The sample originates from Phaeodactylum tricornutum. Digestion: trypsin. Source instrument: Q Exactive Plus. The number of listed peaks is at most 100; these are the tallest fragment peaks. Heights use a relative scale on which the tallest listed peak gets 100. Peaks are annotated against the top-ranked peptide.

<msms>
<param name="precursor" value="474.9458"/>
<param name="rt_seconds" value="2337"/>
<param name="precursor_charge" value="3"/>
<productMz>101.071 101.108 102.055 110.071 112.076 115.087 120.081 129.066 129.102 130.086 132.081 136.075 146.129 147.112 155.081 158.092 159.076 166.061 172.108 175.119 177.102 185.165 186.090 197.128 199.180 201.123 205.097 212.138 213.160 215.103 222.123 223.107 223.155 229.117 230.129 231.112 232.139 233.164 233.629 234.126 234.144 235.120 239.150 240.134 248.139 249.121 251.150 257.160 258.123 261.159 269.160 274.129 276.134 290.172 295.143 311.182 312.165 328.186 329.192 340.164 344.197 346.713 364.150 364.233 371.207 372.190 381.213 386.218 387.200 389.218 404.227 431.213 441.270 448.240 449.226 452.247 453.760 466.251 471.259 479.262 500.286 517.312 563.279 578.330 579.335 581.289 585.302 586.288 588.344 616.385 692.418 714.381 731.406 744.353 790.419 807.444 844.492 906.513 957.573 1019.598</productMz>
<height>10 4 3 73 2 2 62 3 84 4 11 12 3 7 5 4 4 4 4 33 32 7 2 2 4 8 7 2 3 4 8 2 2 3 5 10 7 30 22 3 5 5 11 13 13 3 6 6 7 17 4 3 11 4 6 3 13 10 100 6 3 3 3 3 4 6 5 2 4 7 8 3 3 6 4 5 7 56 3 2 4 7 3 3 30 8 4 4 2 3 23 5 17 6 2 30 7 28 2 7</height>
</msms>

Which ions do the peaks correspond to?
y1 175.119, y2 232.139, y3 329.192, y4 466.251, y4^2+ 233.629, y5 579.335, y5^2+ 290.172, y6 692.418, y6^2+ 346.713, y7 807.444, y8 906.513, y8^2+ 453.760, y9 1019.598, b2 257.160, b3 404.227, b4 517.312, b5 616.385, b6 731.406, b7 844.492, b8 957.573, y1-17 158.092, y3-18 311.182, y3-17 312.165, y4-18 448.240, y4-17 449.226, y7-17 790.419, b2-18 239.150, b2-17 240.134, b2-18^2+ 120.081, b3-18 386.218, b3-17 387.200, b4-17 500.286, b6-17 714.381, a1 101.108, internal PG 155.081, internal IV-28 185.165, internal DI-28 201.123, internal IV 213.160, internal VD 215.103, internal IH-28 223.155, internal DI 229.117, internal FI-28 233.164, internal HP 235.120, internal QF-28 248.139, internal IH 251.150, internal FI 261.159, internal QF 276.134, internal IVD 328.186, internal IIH 364.233, internal QFI 389.218, internal IVDI 441.270, internal DIIH 479.262, immonium Q 101.071, immonium H 110.071

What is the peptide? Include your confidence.
KQFIVDIIHPGR (prob. 0.99)

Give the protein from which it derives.
40S ribosomal protein S24 (PHATRDRAFT_21323, B7G2B5), residues 22 to 33.

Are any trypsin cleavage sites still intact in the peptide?
After K1; 1 in total.

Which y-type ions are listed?
y1, y2, y3, y4, y5, y6, y7, y8 and y9.